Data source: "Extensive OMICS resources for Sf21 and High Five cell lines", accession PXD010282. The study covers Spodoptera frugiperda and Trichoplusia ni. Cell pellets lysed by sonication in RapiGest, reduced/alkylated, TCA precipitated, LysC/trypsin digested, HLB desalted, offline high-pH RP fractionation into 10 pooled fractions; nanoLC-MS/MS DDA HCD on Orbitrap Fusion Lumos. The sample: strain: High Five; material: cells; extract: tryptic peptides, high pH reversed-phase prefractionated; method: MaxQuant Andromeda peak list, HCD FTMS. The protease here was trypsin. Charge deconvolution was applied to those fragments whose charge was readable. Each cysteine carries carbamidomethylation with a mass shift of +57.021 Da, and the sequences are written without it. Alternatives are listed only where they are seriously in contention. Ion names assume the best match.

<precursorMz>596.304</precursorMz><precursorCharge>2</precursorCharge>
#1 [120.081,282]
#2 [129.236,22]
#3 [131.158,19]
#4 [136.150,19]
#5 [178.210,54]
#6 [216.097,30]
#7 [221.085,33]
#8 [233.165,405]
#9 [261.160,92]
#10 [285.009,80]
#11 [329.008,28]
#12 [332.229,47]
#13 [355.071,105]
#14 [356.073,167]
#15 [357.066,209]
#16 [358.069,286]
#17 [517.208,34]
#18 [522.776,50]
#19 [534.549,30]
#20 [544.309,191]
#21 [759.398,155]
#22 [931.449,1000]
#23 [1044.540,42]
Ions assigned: y(3) 332.229 | y(5) 544.309 | y(7) 759.398 | y(9) 931.449 | y(10) 1044.540 | b(2) 261.160 | a(2) 233.165 | SQ internal 216.097 | Imm-F 120.081
Call: FLGDSQPDGKK
Assignment confidence: 0.99
Calculated mass: 1190.5932 Da
Intensity explained: 66%
Bonds covered: 5 of 10
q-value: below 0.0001
Protein's organism: Trichoplusia ni
Stretches of unproven order: G3-D4, S5-Q6, P7-D8, G9-K11